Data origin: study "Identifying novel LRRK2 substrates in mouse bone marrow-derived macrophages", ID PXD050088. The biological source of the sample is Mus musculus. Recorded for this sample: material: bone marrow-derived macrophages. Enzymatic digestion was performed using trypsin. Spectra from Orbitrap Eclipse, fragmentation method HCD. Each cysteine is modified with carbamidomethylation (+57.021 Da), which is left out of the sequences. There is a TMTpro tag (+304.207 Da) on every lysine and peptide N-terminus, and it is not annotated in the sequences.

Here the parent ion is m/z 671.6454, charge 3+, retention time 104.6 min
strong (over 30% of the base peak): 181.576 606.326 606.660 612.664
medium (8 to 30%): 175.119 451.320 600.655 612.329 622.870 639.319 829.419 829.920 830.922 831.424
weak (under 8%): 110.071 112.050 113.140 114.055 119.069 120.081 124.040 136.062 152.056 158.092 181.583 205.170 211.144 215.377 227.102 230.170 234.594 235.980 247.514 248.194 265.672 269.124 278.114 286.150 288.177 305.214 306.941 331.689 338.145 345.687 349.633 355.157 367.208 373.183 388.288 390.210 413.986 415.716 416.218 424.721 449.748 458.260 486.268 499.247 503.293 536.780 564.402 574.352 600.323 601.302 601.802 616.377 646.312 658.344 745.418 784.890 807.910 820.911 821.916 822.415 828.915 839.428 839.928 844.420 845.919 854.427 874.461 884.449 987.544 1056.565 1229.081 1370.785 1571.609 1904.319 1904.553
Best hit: S(ph)RCAS(ph)LEEILSQR [highly likely, 90%]
Modifications: phosphorylation on S1 and phosphorylation on S5 | Bonds covered: 7 of 12 | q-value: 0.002 | Species: Mus musculus | Precursor neutral mass: 2011.914 Da | Stretches of unproven order: S1-S5, S11-Q12
Peaks accounted for: 175.12 is y1, 390.21 is y3, 503.29 is y4, 616.38 is y5, 745.42 is y6, 874.46 is y7, 987.54 is y8, 158.09 is y1-17, 286.15 is y2-17, 373.18 is y3-17, 486.27 is y4-17, 1056.57 is y9-98, 265.67 is b2-98^2+, 345.69 is b3-98^2+, 600.32 is a2, 305.21 is whole tag